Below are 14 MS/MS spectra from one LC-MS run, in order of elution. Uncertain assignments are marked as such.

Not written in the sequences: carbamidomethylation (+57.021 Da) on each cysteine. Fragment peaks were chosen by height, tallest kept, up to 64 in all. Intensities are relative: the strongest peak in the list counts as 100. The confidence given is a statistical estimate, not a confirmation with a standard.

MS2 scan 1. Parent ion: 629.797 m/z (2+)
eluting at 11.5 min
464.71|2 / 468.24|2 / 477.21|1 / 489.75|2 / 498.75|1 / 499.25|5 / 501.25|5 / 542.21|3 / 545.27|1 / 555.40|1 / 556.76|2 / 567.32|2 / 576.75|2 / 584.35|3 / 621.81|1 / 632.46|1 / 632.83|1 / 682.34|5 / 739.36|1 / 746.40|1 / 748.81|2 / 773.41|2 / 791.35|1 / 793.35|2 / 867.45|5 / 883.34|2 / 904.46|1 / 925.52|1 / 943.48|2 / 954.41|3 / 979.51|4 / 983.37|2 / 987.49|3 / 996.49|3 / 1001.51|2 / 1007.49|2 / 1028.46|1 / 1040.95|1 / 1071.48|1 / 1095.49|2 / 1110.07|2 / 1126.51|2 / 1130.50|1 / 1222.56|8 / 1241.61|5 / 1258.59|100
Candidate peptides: {"FDEGKDVYTGK": "strong, 85%", "other": "very weak, 15%"}
Theoretical neutral mass: 1257.5877 Da
Peaks accounted for: 468.24 y4 | 567.32 y5 | 682.34 y6 | 867.45 y8 | 996.49 y9 | 498.75 y9^2 | 791.35 b7 | 954.41 b8 | 489.75 y9-H2O^2 | 1258.59 parent

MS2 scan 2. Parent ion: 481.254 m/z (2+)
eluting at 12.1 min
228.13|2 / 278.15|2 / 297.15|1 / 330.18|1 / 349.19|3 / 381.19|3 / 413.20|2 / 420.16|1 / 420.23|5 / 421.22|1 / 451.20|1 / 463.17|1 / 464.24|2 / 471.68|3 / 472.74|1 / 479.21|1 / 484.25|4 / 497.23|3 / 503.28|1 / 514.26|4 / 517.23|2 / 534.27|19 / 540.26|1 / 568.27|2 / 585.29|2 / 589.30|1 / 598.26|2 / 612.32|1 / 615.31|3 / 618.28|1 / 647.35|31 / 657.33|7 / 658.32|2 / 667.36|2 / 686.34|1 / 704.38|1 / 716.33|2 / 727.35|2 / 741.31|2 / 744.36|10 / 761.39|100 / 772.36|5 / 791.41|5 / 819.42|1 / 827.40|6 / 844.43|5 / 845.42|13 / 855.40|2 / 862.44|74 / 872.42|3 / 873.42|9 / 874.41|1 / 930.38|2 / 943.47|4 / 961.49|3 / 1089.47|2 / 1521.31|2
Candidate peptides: {"VTNLNAAMK": "very strong, 99%"}
Theoretical neutral mass: 960.5063 Da
Peaks accounted for: 278.15 y2 | 349.19 y3 | 420.23 y4 | 534.27 y5 | 647.35 y6 | 761.39 y7 | 862.44 y8 | 517.23 y5-NH3 | 744.36 y7-NH3 | 844.43 y8-H2O | 845.42 y8-NH3 | 297.15 b3-H2O | 472.74 parent-NH3^2 | 228.13 NL internal

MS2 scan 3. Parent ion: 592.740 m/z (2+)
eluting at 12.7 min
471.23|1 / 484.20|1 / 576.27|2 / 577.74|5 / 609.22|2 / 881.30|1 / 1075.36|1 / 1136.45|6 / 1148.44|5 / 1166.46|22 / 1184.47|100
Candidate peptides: not identified

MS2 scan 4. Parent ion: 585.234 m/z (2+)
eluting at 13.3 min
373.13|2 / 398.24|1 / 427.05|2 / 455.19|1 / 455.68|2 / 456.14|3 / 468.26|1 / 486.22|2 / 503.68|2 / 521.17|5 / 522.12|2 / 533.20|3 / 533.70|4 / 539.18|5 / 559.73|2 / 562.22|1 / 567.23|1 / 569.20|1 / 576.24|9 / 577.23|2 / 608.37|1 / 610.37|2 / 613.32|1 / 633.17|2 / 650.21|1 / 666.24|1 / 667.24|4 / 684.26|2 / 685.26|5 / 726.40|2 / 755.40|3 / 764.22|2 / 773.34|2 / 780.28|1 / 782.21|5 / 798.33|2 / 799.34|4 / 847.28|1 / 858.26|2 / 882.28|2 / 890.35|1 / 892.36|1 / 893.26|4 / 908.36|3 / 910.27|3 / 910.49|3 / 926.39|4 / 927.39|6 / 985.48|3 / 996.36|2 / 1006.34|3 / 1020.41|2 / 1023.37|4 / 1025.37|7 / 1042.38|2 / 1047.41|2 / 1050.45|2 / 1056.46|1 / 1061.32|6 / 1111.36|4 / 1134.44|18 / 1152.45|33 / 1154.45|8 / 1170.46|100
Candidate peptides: {"NEEIENQLK plus an iron(III) ion in place of three protons (+52.911 Da), site not determined": "weak, 40%", "other": "weak, 60%"}
Peaks accounted for: 684.26 y5 | 926.39 y7 | 373.13 b3 | 486.22 b4 | 782.21 b6 | 910.27 b7 | 1023.37 b8 | 666.24 y5-H2O | 667.24 y5-NH3 | 908.36 y7-H2O | 455.19 y7-NH3^2 | 764.22 b6-H2O | 893.26 b7-NH3 | 1006.34 b8-NH3 | 882.28 a7 | 576.24 parent-H2O^2

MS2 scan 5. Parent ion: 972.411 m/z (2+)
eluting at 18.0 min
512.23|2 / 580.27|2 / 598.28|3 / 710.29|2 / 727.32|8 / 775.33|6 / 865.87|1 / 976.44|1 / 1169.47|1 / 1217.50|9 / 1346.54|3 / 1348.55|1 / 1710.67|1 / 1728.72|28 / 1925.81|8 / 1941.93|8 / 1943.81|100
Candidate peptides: {"NTPEGVEPETDPSTYNGH": "weak, 60%", "other": "weak, 40%"}
Peaks accounted for: 775.33 y7 | 1217.50 y11 | 1346.54 y12 | 1728.72 y16 | 598.28 b6 | 727.32 b7 | 580.27 b6-H2O | 710.29 b7-NH3 | 1943.81 parent | 512.23 PEGVE internal

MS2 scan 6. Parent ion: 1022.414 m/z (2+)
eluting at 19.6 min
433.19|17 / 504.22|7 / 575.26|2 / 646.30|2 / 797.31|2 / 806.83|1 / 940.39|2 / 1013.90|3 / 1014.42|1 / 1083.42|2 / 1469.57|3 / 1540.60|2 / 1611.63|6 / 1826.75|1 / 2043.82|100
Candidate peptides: {"EDDHLDASAEGEEAAAPSTE": "strong, 90%"}
Theoretical neutral mass: 2042.8189 Da
Peaks accounted for: 433.19 y4 | 504.22 y5 | 575.26 y6 | 646.30 y7 | 1083.42 b10 | 1469.57 b14 | 1540.60 b15 | 1611.63 b16 | 797.31 b16-H2O^2 | 1013.90 parent-NH3^2 | 2043.82 parent

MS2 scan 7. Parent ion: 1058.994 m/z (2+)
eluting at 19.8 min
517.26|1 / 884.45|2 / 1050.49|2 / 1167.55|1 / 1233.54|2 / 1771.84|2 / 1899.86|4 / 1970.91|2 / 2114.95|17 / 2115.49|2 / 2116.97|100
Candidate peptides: {"THGAAPSDNVGPEPQAAGIEAQ": "weak, 60%", "other": "weak, 40%"}
Peaks accounted for: 517.26 y5 | 884.45 y9 | 1167.55 y12 | 1233.54 b13 | 1899.86 b20 | 1970.91 b21 | 1050.49 parent-NH3^2 | 2116.97 parent

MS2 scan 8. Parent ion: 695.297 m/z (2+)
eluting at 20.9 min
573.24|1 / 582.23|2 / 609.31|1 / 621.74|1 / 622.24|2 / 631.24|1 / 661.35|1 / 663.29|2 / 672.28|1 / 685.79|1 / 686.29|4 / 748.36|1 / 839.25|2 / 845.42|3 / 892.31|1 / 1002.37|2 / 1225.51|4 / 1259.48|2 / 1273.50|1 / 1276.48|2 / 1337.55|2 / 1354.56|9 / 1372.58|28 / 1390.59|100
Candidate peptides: {"LNSAINDGYLEK with an iron(III) ion in place of three protons (+52.911 Da); the site is not settled": "weak, 40%", "other": "weak, 60%"}
Peaks accounted for: 1276.48 y11 | 1259.48 y11-NH3 | 686.29 parent-H2O^2

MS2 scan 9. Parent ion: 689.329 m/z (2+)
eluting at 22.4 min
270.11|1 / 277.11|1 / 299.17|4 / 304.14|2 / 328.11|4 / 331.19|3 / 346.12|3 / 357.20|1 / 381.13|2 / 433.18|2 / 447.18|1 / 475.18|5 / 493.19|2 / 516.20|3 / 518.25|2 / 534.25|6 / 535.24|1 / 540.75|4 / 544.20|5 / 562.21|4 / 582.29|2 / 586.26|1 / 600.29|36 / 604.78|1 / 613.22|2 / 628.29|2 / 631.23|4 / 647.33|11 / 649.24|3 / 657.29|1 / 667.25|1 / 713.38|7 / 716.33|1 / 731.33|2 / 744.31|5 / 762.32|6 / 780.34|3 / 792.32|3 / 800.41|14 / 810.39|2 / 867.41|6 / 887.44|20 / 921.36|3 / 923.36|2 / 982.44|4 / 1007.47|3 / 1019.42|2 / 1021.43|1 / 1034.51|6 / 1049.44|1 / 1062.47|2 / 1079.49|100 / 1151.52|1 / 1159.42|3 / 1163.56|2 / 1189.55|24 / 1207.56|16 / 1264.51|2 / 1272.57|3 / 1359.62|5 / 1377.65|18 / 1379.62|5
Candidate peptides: {"GIQPDGYLTEER": "very strong, 99%"}
Theoretical neutral mass: 1376.6572 Da
Peaks accounted for: 534.25 y4 | 647.33 y5 | 810.39 y6 | 867.41 y7 | 982.44 y8 | 1079.49 y9 | 1207.56 y10 | 299.17 b3 | 731.33 b7 | 1062.47 y9-NH3 | 1189.55 y10-H2O

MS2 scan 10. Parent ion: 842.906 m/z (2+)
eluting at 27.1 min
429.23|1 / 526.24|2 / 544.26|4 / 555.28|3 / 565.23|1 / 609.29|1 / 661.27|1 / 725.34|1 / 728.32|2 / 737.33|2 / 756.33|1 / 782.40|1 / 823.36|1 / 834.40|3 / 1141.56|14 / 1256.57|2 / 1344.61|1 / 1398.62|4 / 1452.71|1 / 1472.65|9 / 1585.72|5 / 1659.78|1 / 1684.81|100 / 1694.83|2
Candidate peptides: {"VLESDPDFNLHVDGK": "strong, 90%"}
Theoretical neutral mass: 1683.8104 Da
Peaks accounted for: 555.28 y5 | 782.40 y7 | 1141.56 y10 | 1256.57 y11 | 1472.65 y13 | 1585.72 y14 | 429.23 b4 | 544.26 b5 | 756.33 b7 | 728.32 y13-NH3^2 | 526.24 b5-H2O | 834.40 parent-NH3^2 | 1684.81 parent

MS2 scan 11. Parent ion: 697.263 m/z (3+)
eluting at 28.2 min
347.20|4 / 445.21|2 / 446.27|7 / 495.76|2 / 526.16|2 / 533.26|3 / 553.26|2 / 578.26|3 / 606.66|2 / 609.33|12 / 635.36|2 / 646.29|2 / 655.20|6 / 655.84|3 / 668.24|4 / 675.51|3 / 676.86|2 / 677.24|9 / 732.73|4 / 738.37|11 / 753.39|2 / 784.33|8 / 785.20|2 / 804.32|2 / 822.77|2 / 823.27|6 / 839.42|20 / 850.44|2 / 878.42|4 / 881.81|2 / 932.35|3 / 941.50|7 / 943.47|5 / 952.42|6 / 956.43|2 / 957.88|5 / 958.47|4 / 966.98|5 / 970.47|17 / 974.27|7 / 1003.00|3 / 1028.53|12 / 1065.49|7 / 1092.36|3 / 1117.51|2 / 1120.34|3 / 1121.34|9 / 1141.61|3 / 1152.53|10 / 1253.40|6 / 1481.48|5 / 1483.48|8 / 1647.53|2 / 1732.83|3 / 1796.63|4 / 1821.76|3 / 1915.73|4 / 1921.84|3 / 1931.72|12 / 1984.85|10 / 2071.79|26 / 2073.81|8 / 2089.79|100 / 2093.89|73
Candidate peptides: {"SAASTEDNSGFMTEYVATR plus an iron(III) ion in place of three protons (+52.911 Da), site not determined": "weak, 40%", "other": "weak, 60%"}
Peaks accounted for: 347.20 y3 | 446.27 y4 | 609.33 y5 | 738.37 y6 | 839.42 y7 | 970.47 y8 | 1117.51 y9 | 1931.72 y17 | 1120.34 b11 | 1481.48 b14 | 1796.63 b17-H2O | 2089.79 parent

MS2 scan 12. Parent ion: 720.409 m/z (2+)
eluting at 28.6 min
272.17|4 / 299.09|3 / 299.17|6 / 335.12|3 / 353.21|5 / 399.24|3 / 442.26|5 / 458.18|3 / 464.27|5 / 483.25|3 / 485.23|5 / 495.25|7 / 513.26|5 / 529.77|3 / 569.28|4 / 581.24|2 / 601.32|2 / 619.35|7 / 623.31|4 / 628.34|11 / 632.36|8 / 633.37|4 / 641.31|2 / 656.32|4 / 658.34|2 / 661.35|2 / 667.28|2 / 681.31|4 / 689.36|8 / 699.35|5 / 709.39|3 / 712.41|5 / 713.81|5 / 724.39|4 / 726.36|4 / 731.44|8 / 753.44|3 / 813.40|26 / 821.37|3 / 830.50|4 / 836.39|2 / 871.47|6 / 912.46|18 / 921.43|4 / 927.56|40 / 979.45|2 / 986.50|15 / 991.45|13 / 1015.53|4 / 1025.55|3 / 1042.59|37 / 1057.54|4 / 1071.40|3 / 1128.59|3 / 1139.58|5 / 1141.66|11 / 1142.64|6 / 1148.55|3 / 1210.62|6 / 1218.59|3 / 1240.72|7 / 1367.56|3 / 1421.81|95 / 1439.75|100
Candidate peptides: {"QAVVDPVVVSTAVR": "very strong, 99%"}
Theoretical neutral mass: 1438.8144 Da
Peaks accounted for: 632.36 y6 | 731.44 y7 | 830.50 y8 | 927.56 y9 | 1042.59 y10 | 1141.66 y11 | 1240.72 y12 | 299.17 b3 | 709.39 b7 | 1025.55 y10-NH3 | 495.25 b5-H2O

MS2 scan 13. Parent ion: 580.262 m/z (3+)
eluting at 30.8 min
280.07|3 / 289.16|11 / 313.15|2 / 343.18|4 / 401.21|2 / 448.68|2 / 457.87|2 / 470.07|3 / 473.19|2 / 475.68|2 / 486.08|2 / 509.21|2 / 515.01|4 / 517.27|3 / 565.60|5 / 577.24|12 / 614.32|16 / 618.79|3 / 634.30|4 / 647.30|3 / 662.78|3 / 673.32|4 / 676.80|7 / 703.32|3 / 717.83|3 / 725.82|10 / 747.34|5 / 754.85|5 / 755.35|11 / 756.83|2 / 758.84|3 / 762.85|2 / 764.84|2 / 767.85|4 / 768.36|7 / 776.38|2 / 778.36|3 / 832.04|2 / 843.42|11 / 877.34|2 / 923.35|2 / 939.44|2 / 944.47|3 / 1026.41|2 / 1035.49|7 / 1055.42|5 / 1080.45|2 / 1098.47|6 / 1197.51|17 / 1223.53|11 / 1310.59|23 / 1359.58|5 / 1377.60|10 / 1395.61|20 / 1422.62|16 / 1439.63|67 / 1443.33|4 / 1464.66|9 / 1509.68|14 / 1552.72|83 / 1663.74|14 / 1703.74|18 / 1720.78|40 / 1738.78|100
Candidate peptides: no confident match

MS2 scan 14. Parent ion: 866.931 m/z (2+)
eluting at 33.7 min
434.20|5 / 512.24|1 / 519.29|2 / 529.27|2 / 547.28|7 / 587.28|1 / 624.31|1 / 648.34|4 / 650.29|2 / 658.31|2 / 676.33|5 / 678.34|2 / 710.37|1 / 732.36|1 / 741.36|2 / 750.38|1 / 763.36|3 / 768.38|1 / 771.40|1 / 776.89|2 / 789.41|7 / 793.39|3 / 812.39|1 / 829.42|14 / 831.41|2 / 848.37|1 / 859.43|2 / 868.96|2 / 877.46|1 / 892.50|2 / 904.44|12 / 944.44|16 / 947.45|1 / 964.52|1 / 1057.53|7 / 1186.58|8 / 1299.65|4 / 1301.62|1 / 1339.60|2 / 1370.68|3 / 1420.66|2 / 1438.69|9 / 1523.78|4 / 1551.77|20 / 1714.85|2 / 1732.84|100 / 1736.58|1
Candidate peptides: {"FSQAIELDPSNHVLY": "very strong, 99%"}
Theoretical neutral mass: 1731.8468 Da
Peaks accounted for: 732.36 y6 | 829.42 y7 | 944.44 y8 | 1057.53 y9 | 529.27 y9^2 | 1186.58 y10 | 1299.65 y11 | 1370.68 y12 | 793.39 y14^2 | 434.20 b4 | 547.28 b5 | 676.33 b6 | 789.41 b7 | 904.44 b8 | 1438.69 b13 | 1551.77 b14 | 812.39 y7-NH3 | 741.36 y13-NH3^2 | 658.31 b6-H2O | 771.40 b7-H2O | 1420.66 b13-H2O | 519.29 a5 | 1523.78 a14 | 1732.84 parent | 648.34 PSNHVL internal

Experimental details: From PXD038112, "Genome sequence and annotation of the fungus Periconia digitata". The sample was obtained from Periconia digitata. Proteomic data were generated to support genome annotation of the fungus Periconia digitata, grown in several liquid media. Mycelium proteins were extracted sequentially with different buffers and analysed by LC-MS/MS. Experimental condition: strain: Y3 (CNCM I-4278); material: mycelium. Proteins were subjected to digestion with trypsin. Instrument | timsTOF Pro.